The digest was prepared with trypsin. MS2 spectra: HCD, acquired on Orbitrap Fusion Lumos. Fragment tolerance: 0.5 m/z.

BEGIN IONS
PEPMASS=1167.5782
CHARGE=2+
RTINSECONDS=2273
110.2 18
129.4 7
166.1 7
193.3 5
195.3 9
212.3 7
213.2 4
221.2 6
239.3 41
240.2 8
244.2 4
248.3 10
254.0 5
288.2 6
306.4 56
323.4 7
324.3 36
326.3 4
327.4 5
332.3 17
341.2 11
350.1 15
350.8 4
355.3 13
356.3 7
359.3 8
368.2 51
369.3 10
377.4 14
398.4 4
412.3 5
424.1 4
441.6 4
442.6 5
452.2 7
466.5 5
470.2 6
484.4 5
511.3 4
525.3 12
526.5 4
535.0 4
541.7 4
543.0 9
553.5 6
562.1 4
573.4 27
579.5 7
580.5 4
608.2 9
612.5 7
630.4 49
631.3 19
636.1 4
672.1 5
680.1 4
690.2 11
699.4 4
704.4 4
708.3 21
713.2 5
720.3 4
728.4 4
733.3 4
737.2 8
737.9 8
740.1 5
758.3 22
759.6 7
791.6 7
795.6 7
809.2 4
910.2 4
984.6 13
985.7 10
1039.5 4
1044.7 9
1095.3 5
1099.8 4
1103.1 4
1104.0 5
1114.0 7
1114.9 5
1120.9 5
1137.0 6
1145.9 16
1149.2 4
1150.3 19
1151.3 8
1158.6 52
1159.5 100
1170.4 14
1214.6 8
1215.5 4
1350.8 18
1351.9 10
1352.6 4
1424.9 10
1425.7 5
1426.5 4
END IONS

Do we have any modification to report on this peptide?
No modification to report.

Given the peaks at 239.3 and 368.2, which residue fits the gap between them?
The match is glutamate (E): gap 128.9, residue mass 129.0.

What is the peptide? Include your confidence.
HTEPNETTPLTEPEKGPVETK [0.99]

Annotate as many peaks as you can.
248.3: y2
377.4: y3
573.4: y5
630.4: y6
758.3: y7
984.6: y9
1214.6: y11
608.2: y11++
1424.9: y13
239.3: b2
368.2: b3
579.5: b5
708.3: b6
1350.8: b12
359.3: y3-H2O
612.5: y6-H2O
221.2: b2-H2O
350.1: b3-H2O
690.2: b6-H2O
1158.6: parent-H2O++
1159.5: parent-NH3++
369.3: b3 M+1
631.3: y6 M+1
985.7: y9 M+1
1215.5: y11 M+1
1351.9: b12 M+1

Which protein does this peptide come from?
Isoform 2 of Neural cell adhesion molecule 1 (Ncam1, P13595-2, Mus musculus), residues 796 to 816.

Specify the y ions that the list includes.
y2, y3, y5, y6, y7, y9, y11 and y13.